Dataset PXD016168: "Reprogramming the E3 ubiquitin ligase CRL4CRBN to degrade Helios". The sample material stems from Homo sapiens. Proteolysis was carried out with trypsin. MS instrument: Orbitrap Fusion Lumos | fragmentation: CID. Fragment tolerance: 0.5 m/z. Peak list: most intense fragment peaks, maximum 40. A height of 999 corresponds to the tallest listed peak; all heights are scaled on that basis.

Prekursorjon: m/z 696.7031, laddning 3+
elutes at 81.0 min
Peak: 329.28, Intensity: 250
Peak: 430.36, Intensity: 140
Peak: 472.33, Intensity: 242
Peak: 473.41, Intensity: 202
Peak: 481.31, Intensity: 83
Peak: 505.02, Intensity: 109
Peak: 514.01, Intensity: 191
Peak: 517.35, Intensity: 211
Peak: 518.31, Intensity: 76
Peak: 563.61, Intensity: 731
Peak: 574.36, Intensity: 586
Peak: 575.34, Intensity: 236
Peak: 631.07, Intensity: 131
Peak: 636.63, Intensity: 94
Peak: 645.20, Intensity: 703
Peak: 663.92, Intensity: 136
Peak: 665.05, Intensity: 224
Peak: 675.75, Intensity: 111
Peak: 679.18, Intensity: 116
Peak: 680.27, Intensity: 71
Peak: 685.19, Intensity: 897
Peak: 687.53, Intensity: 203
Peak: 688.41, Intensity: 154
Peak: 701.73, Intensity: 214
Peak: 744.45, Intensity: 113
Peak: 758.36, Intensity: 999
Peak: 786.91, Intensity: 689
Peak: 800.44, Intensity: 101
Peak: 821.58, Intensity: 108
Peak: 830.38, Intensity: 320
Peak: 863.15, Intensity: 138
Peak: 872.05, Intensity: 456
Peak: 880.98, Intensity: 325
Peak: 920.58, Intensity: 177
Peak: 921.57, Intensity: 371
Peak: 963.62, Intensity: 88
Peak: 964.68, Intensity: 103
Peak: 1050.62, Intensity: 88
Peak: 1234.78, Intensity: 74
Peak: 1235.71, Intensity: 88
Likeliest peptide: (tmt)-HDLSETNVYLIGSTPGR
Chance of being right: 99%
PTMs: a TMT 6/10/11-plex tag on the N-terminus; Calculated mass: 2087.0850 Da; Explained intensity: 55%; Backbone bonds with an ion: 8 of 16; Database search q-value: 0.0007; Observed mass: 2087.087 Da; Order not fixed by the main ion series: H1-N7, P15-R17
Assignments:
y3 329.28
y4 430.36
b7(2+) 514.01
y5 517.35
y5+i 518.31
b8(2+) 563.61
y6 574.36
y6+i 575.34
b9(2+) 645.20
y7 687.53
b10(2+) 701.73
b11(2+) 758.36
b12(2+) 786.91
y8 800.44
b13(2+) 830.38
y9 963.62